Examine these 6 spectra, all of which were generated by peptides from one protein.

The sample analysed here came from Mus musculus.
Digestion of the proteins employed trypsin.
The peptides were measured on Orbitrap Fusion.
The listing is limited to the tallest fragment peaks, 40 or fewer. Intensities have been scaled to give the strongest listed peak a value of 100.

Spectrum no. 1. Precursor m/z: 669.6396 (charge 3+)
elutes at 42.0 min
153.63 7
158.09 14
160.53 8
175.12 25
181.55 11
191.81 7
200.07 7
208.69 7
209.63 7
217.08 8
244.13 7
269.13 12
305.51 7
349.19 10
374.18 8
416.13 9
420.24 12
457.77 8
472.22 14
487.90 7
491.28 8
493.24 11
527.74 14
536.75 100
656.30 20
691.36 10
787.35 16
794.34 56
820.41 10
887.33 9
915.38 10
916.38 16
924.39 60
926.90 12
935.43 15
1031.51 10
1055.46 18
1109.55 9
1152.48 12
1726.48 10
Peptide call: (tmtpro)-DAAEEDERMYGSSSR [99%]
Fragment ions: y1 at 175.12 | y3 at 349.19 | y5 at 493.24 | y6 at 656.30 | y7 at 787.35 | y8^2 at 472.22 | y9^2 at 536.75 | y14^2 at 794.34 | b1 at 420.24 | b2 at 491.28 | b4 at 691.36 | b5 at 820.41 | b6 at 935.43 | y1-NH3 at 158.09 | y9-NH3 at 1055.46 | y9-H2O^2 at 527.74

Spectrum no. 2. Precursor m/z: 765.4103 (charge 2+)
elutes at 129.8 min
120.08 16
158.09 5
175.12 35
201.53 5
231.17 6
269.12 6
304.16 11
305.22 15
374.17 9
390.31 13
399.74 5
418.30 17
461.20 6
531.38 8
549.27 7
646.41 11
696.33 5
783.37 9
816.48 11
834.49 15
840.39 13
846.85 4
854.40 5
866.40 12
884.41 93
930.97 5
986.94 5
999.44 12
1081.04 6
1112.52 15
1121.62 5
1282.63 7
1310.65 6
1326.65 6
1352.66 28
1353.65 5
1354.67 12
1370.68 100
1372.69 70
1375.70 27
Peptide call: (tmtpro)-LLDTSFASSER [99%]
Fragment ions: y1 at 175.12 | y2 at 304.16 | y5 at 549.27 | y6 at 696.33 | y7 at 783.37 | y8 at 884.41 | y9 at 999.44 | y10 at 1112.52 | b1 at 418.30 | b2 at 531.38 | b3 at 646.41 | b5 at 834.49 | y1-NH3 at 158.09 | y3-NH3 at 374.17 | y4-NH3 at 461.20 | y8-H2O at 866.40 | b5-H2O at 816.48 | b8-H2O at 1121.62 | a1 at 390.31 | immonium F at 120.08 | cleaved tag at 305.22

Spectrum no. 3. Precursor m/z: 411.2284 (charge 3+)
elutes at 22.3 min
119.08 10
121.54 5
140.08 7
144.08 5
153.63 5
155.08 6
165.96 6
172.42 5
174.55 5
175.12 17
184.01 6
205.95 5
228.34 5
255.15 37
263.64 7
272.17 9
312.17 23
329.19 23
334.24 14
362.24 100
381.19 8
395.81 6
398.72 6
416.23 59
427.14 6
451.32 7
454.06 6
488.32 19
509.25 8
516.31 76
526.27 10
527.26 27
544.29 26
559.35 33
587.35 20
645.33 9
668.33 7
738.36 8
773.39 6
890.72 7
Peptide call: (tmtpro)-GPGATQSGPR [99%]
Fragment ions: y1 at 175.12 | y2 at 272.17 | y3 at 329.19 | y4 at 416.23 | y5 at 544.29 | y6 at 645.33 | y8 at 773.39 | b1 at 362.24 | b3 at 516.31 | b4 at 587.35 | y2-NH3 at 255.15 | y3-NH3 at 312.17 | y5-H2O at 526.27 | y5-NH3 at 527.26 | y5-H2O^2 at 263.64 | a1 at 334.24 | a3 at 488.32 | a4 at 559.35 | internal-PG at 155.08

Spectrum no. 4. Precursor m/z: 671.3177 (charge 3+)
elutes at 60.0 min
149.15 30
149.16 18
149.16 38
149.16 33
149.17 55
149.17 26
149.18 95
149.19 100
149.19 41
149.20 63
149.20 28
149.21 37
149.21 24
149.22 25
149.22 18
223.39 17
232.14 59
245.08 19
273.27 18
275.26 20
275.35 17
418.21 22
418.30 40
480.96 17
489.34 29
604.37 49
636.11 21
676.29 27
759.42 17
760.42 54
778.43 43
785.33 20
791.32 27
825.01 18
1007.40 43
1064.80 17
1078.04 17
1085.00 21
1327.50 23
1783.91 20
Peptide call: (tmtpro)-IADSSVQTDDEEGEGR [99%]
Fragment ions: y2 at 232.14 | y4 at 418.21 | y6 at 676.29 | y7 at 791.32 | y9 at 1007.40 | b1 at 418.30 | b2 at 489.34 | b3 at 604.37 | b5 at 778.43 | b5-H2O at 760.42

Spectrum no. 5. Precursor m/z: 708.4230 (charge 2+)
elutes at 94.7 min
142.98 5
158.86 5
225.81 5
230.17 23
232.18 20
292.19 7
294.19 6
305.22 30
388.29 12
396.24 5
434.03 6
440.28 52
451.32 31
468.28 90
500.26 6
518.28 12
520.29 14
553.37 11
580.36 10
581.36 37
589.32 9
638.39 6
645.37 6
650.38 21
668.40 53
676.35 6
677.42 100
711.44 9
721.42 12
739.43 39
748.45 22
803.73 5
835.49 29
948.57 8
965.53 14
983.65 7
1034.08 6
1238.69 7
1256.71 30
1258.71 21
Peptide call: (tmtpro)-YISAPEK(tmtpro) [99%]
Fragment ions: y1 at 451.32 | y2 at 580.36 | y3 at 677.42 | y4 at 748.45 | y5 at 835.49 | y6 at 948.57 | b1 at 468.28 | b2 at 581.36 | b3 at 668.40 | b4 at 739.43 | b6 at 965.53 | b3-H2O at 650.38 | b4-H2O at 721.42 | a1 at 440.28 | a2 at 553.37 | a4 at 711.44 | cleaved tag at 305.22

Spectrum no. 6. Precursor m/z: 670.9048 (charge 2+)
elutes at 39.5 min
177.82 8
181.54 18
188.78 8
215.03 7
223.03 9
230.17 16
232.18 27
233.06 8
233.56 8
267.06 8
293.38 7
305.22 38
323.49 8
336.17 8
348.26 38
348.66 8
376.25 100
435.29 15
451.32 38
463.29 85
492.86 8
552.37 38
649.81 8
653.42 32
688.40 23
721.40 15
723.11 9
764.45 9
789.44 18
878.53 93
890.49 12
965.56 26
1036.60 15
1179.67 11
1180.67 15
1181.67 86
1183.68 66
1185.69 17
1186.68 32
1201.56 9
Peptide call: (tmtpro)-ASPQTTK(tmtpro) [98%]
Fragment ions: y1 at 451.32 | y2 at 552.37 | y3 at 653.42 | y5 at 878.53 | y6 at 965.56 | b1 at 376.25 | b2 at 463.29 | b4 at 688.40 | b5 at 789.44 | b6 at 890.49 | y4-NH3 at 764.45 | a1 at 348.26 | a2 at 435.29 | cleaved tag at 305.22

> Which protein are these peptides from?
Protein bassoon (Bsn, O88737).